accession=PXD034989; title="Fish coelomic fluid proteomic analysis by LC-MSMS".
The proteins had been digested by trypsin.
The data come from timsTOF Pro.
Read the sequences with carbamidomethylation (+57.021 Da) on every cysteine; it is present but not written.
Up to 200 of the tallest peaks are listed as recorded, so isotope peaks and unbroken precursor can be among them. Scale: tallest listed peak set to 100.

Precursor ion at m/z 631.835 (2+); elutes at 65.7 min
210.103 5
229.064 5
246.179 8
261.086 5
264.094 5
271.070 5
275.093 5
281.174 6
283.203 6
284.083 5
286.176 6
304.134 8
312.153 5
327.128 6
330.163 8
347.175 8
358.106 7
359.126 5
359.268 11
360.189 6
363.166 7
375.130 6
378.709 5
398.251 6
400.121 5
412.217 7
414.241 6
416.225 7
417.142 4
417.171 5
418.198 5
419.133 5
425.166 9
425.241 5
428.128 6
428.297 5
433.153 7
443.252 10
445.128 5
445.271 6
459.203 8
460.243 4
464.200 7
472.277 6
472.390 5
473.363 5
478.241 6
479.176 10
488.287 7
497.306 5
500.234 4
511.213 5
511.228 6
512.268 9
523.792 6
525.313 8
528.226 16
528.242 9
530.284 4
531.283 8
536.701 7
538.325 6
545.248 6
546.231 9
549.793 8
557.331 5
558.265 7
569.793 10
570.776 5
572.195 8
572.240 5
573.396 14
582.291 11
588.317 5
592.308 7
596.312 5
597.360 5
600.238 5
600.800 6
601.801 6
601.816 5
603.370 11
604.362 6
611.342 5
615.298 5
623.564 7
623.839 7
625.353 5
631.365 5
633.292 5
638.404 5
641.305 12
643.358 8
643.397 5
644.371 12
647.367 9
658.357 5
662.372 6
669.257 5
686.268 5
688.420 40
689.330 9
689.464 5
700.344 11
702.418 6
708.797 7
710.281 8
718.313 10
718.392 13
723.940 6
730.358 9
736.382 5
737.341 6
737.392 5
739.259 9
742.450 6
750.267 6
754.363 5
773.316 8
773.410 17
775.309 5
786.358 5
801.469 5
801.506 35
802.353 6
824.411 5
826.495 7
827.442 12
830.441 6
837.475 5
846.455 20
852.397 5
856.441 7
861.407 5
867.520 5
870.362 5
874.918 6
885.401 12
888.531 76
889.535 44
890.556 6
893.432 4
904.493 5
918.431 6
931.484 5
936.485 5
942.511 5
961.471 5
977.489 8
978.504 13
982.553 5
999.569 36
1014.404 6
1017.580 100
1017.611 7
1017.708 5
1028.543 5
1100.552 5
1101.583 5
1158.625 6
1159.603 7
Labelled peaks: 229.06 -> b2-NH3; 246.18 -> y2; 312.15 -> internal ESL-H2O; 330.16 -> internal ESL; 358.11 -> b3-NH3; 359.27 -> y3; 375.13 -> b3; 443.25 -> internal LDTI; 445.13 -> b4-NH3; 573.40 -> y5; 688.42 -> y6; 773.32 -> b7-H2O; 801.51 -> y7; 888.53 -> y8; 889.54 -> y8 iso1; 999.57 -> y9-H2O; 1017.58 -> y9
Top candidate: NMESLDTILVK
Confidence: near certain
PTMs: none
Molecular formula: C54H95N13O19S
Calculated mass: 1261.6588 Da
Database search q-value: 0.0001
Measured neutral mass: 1261.655 Da
Order not fixed by the main ion series: N1-M2, T7-I8, V10-K11